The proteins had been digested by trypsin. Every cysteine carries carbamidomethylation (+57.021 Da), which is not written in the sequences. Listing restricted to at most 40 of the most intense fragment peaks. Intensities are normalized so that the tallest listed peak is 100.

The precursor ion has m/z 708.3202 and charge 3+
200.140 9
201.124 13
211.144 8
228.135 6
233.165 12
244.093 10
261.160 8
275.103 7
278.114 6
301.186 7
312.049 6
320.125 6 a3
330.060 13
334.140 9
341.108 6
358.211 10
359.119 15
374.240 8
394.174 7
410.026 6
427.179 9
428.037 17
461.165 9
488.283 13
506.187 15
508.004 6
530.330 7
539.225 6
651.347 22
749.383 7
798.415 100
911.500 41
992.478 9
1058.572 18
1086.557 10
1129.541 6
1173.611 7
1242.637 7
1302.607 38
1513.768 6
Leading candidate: M(ox)AESGAEAWLVNTGWNGEGK
Reliability: tentative
Probable co-eluting peptide: TVEFMAAEGVSHLYEVGPGK [z=3] - b2 201.124, y3 301.186, y4 358.211, y7 749.383, y10 1086.557, y15 1513.768